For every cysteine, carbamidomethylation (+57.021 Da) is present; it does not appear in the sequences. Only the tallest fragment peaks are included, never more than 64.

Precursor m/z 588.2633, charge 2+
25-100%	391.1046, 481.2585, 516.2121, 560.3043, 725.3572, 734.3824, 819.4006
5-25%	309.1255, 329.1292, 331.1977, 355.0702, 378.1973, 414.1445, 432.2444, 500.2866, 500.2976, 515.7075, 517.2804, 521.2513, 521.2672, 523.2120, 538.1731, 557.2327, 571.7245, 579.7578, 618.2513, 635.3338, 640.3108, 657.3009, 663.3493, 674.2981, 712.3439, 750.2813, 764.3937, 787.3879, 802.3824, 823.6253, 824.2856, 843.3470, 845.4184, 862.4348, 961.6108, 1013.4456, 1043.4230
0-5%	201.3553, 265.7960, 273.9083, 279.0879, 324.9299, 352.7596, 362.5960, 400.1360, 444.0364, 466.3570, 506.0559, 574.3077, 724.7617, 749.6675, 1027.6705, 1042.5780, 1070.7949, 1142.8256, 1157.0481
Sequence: Y[Phospho]LGAMQVADK
Conf.: confident, 99%
PTMs: phosphorylation on Y1; Molecular formula: C48H79N12O18PS; Calculated mass: 1174.5094 Da; Precursor error: +2.3 ppm; Backbone bonds with an ion: 5 of 9; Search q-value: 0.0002; Taxon: Homo sapiens; Observed mass: 1174.512 Da
Marked peaks: y(4) at 432.24, y(5) at 560.30, y(8) at 819.40, b(3) at 414.14, b(7) at 843.35, y(8)-NH3 at 802.38, a(2) at 329.13

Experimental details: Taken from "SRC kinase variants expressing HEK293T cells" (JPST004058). Sample organism: Homo sapiens. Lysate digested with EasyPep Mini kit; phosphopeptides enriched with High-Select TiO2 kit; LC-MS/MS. Proteolytic enzyme: trypsin.